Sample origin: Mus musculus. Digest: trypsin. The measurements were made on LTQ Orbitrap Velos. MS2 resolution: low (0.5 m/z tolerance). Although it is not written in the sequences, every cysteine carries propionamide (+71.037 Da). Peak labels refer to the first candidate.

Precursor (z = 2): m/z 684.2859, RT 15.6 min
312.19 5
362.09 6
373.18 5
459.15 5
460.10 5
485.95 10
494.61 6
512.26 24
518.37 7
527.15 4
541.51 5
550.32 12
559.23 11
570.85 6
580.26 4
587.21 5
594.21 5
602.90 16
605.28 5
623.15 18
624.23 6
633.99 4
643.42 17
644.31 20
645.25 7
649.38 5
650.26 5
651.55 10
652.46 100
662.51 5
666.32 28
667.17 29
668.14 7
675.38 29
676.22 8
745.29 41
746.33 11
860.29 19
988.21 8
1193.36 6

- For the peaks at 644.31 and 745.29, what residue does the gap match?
  Between the peaks lies a gap of 100.98, matching threonine (T), for which the residue mass is 101.05.

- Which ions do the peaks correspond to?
  312.19 is y2 +HR | 459.15 is y3 +M(+15.99) | 587.21 is y4 +Q | 644.31 is y5 +G | 745.29 is y6 +T | 373.18 is y6++ | 860.29 is y7 +D | 988.21 is y8 +Q | 494.61 is y8++ | 559.23 is y9++ +E | 602.90 is y10++ +S | 623.15 is b5 | 1193.36 is b10 | 550.32 is y9-H2O++ | 362.09 is b3-H2O | 605.28 is b5-H2O | 675.38 is parent-H2O++ | 624.23 is b5 isotope | 645.25 is y5 isotope | 746.33 is y6 isotope

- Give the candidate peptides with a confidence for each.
    YSEQDTGQM(+15.99)HR | 99%

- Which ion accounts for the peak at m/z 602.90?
  Peak m/z 602.90 -> y10++: the last 10 residues (SEQDTGQMHR), charge 2+.

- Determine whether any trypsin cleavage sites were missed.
  None present.